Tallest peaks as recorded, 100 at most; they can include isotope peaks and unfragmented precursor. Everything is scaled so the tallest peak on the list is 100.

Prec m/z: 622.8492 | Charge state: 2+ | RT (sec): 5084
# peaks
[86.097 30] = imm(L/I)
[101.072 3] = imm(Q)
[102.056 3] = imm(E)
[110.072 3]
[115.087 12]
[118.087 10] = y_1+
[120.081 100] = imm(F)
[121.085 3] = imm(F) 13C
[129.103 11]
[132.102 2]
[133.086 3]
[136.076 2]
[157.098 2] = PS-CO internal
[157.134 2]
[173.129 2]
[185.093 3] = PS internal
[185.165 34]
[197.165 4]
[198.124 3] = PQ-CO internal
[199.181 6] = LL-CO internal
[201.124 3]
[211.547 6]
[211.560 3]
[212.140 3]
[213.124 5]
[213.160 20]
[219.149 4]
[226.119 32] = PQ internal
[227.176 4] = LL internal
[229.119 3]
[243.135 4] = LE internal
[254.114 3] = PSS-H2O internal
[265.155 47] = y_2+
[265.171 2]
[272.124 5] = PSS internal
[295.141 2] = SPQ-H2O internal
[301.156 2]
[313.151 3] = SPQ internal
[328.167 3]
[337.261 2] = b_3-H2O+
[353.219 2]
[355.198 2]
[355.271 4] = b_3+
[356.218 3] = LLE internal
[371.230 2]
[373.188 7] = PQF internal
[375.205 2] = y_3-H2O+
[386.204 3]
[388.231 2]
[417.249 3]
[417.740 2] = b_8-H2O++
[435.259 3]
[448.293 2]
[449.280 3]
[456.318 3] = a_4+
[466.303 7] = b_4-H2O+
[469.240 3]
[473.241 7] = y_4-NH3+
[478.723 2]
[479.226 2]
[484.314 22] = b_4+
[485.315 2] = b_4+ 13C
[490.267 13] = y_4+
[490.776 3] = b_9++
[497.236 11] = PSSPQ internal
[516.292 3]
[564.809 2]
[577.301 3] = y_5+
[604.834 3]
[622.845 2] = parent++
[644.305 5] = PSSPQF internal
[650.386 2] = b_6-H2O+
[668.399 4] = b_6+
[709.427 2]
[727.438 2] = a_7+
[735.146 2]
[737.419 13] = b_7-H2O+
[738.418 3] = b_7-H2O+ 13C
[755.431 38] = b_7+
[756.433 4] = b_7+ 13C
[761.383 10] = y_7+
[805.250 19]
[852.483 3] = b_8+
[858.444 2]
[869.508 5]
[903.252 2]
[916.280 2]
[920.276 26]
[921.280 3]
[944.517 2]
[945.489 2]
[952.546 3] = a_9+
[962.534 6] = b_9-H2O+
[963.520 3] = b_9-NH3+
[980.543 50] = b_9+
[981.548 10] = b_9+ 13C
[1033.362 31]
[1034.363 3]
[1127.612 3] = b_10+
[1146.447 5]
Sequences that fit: {"KLLEPSSPQFV": "confident"}
Calculated mass: 1243.6812 Da; Error: +2.1 ppm; Share of listed intensity explained: 65%; Bond coverage: 7 of 10; Source protein: Fanconi anemia group I protein (FANCI, Q9NVI1); Residues: 994-1004; Taxon: Homo sapiens; Neutral mass: 1243.684 Da

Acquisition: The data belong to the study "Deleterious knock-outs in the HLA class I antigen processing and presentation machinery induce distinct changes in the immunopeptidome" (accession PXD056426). This sample is of Homo sapiens origin. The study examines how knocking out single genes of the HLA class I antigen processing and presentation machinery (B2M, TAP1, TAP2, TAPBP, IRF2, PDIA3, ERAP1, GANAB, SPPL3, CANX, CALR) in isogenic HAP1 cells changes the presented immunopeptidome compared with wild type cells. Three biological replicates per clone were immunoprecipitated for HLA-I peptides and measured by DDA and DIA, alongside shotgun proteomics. HLA-I complexes immunoprecipitated with cross-linked W6/32 antibody from 10^8 cells, C18 desalting, iRT spike-in; Easy-nLC 1200 with 450 mm C18 column, 120 min gradient, Q Exactive HF-X, DDA Top20 and DIA. Conditions of this sample: strain: HAP1; material: cultured cells; extract: HLA class I immunopeptides (W6/32 immunoprecipitation). Sample preparation did not include digestion with a protease. Acquired with HCD fragmentation.